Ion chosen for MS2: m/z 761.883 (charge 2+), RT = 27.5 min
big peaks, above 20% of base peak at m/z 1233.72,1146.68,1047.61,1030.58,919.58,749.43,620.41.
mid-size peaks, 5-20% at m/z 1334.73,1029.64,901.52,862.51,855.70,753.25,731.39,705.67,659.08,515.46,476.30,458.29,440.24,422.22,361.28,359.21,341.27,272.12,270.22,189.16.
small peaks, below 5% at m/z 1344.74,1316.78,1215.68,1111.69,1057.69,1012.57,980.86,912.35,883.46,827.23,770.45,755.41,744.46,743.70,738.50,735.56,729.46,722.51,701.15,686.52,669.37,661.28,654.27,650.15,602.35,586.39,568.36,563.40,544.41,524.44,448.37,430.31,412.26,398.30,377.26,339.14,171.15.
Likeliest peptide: TSTSVQGLEGSDTLK
Confidence: confident
Modified residues: none
Molecular formula: C62H107N17O27
Calculated mass: 1521.7522 Da
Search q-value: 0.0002
Residues the ladder does not order: T1-S2, S11-D12, T13-K15
Identified fragments:
- b2-H2O, 171.15
- b2, 189.16
- b3-H2O, 272.12
- b4-H2O, 359.21
- y3, 361.28
- b4, 377.26
- a5, 448.37
- b5-H2O or y4-H2O, 458.29
- y5, 563.40
- b6-H2O, 586.39
- y6-H2O, 602.35
- y6, 620.41
- b7, 661.28
- y7-H2O, 731.39
- y7, 749.43
- y8, 862.51
- y9-H2O, 901.52
- y9, 919.58
- b11-H2O or y10-H2O, 1029.64
- b11-NH3 or y10-NH3, 1030.58
- y10, 1047.61
- y11, 1146.68
- y12-H2O, 1215.68
- y12, 1233.72
- y13-H2O, 1316.78
- y13, 1334.73

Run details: Conditions of this sample: run type: fraction series; organism: Candidatus Nanohaloarchaeum antarcticus with Halorubrum lacusprofundi (enrichment co-culture); material: cells (whole cell protein extract); extract: SDS-PAGE gel slice, in-gel trypsin digest; fraction: gel slice 52-95 kDa. The digesting enzyme was trypsin. Instrument = Orbitrap Fusion Lumos. Low-resolution MS/MS; allow 0.5 m/z on fragment masses.